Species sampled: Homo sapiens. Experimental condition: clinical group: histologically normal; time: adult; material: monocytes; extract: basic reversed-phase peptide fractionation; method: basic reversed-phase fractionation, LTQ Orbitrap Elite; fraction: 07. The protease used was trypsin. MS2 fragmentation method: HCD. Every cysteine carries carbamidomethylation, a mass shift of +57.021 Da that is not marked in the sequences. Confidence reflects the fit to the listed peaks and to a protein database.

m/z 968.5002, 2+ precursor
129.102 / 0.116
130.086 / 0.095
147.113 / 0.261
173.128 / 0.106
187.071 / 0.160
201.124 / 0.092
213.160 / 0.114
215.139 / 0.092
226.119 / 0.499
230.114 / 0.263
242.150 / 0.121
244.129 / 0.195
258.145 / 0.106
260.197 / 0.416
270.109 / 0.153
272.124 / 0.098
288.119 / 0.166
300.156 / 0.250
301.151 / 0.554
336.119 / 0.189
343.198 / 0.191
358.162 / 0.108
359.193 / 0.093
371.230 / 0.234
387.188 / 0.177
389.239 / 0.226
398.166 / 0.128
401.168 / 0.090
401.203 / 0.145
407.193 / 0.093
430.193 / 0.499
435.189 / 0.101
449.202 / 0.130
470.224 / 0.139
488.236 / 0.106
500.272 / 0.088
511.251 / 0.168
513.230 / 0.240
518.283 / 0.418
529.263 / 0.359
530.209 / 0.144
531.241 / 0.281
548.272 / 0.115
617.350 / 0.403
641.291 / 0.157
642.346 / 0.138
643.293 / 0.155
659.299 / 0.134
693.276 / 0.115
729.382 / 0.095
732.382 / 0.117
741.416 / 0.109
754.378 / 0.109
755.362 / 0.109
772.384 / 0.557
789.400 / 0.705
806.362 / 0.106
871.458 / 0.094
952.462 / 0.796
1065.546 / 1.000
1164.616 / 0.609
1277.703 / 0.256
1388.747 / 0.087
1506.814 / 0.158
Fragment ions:
129.102	y1-H2O+
130.086	y1-NH3+
147.113	y1+
187.071	internal-GE
213.160	internal-LV
226.119	b2-H2O+
230.114	internal-TQ
242.150	internal-QL
244.129	b2+
260.197	y2+
270.109	internal-GET-H2O
272.124	internal-GDV
288.119	internal-GET
300.156	internal-LGE
301.151	b3+
336.119	internal-YGD
343.198	internal-TQL
358.162	internal-VEE
371.230	y3-H2O+
389.239	y3+
401.168	internal-GDVE
401.203	internal-LGET
430.193	b4+
435.189	internal-YGDV
449.202	internal-LYGD
500.272	y4-H2O+
513.230	b5-H2O+
518.283	y4+
531.241	b5+
617.350	y5+
641.291	b6-H2O+
659.299	b6+
732.382	y6+
754.378	b7-H2O+
755.362	b7-NH3+
772.384	b7+
789.400	y7+
871.458	b8+
952.462	y8+
1065.546	y9+
1164.616	y10+
1277.703	y11+
1506.814	y13+
Peptide candidates:
- [Carbamyl]-SLGETQLVLYGDVEELK (confidence 99%)
Chemical formula: C85H138N20O31 | Monoisotopic mass: 1934.9837 Da | Error: +1.1 ppm | Matched intensity: 81% | Bond coverage: 15 of 16 | Protein: Cytoskeleton-associated protein 4 (CKAP4, Q07065) | Measured neutral mass: 1934.986 Da